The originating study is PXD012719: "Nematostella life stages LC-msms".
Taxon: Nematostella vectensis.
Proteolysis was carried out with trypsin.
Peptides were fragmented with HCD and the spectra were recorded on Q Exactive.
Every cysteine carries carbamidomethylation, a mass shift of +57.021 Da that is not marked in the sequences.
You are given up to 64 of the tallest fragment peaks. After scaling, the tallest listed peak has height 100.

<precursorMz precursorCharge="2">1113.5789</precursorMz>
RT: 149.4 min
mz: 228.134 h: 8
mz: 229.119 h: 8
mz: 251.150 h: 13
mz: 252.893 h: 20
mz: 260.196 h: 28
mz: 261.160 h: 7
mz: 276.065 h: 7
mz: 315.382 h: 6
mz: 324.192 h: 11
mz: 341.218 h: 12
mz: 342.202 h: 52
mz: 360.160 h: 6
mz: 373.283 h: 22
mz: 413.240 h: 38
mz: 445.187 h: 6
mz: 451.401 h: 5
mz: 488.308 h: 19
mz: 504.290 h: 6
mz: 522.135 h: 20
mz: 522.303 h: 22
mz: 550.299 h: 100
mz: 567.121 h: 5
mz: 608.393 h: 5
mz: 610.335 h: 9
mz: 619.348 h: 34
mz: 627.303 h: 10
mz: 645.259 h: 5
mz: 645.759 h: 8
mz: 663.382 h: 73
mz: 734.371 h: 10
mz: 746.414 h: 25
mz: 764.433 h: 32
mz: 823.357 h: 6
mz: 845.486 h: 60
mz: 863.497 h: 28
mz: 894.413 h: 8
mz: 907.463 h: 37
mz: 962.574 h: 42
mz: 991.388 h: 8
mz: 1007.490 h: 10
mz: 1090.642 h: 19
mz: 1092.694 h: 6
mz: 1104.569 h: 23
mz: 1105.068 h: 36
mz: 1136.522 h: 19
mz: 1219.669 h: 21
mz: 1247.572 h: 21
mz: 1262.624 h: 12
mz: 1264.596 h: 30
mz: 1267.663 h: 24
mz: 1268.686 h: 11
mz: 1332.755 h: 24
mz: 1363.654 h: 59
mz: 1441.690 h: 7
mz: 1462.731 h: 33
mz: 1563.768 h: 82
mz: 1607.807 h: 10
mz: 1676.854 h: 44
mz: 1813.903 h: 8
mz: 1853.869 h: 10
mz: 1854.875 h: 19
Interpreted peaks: 260.196 y2 +LK, 373.283 y3 +L, 488.308 y4 +D, 619.348 y5 +M, 734.371 y6 +D, 894.413 y7 +C, 1007.490 y8 +L, 1136.522 y9 +E, 1264.596 y10 +Q, 1363.654 y11 +V, 1462.731 y12 +V, 1563.768 y13 +T, 1676.854 y14 +L, 1813.903 y15 +H, 907.463 y15 2+, 229.119 b2 +[+27.9949]-VT, 342.202 b3 +L, 413.240 b4 +A, 550.299 b5 +H, 663.382 b6 +L, 764.433 b7 +T, 863.497 b8 +V, 962.574 b9 +V, 1090.642 b10 +Q, 1219.669 b11 +E, 610.335 b11 2+, 1332.755 b12 +L, 1607.807 b14 +CD, 1853.869 b16 +MD, 1247.572 y10-NH3, 324.192 b3-H2O, 746.414 b7-H2O, 845.486 b8-H2O, 522.303 a5, 1104.569 precursor-H2O 2+, 1105.068 precursor-NH3 2+, 228.134 VQ internal, 251.150 HL internal, 276.065 CD internal, 360.160 MDL internal, 522.135 CDMD internal, 1854.875 b16 iso1
ID: [+27.9949]-VTLAHLTVVQELCDMDLLK [90%]
Elemental formula: C97H164N24O31S2
Monoisotopic mass: 2225.1436 Da
Explained intensity: 87%
From protein: Vitellogenin (NEMVEDRAFT_v1g205229, A7S177)
Residues: 487-505